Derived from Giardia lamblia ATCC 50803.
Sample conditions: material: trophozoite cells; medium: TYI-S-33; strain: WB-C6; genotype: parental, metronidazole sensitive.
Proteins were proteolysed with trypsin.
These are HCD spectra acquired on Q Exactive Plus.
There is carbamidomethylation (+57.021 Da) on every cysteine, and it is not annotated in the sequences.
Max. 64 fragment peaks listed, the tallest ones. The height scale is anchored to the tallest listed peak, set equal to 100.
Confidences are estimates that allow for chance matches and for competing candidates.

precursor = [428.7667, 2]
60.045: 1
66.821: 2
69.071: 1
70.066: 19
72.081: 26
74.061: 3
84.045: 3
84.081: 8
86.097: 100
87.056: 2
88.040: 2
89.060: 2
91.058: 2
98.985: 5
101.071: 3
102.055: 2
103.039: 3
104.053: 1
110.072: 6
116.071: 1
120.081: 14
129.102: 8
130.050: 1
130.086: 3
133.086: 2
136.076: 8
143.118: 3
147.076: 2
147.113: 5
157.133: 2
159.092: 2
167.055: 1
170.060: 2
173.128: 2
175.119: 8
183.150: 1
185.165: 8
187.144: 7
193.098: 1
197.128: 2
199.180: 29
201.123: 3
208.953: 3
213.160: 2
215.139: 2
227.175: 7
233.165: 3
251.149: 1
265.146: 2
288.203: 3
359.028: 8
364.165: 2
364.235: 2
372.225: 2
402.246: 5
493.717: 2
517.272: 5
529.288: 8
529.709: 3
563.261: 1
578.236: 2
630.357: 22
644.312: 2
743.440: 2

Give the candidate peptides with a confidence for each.
#1 LILDNIR (confidence 99%)

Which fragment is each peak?
86.097 imm L/I; 87.056 imm N; 88.040 imm D; 175.119 y1; 199.180 a2; 227.175 b2; 288.203 y2; 372.225 y6++; 402.246 y3; 517.272 y4; 630.357 y5; 743.440 y6

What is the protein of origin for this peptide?
Uncharacterized protein (GL50803_0014704, A8B666, Giardia intestinalis), residues 134 to 140.

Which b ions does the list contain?
b2.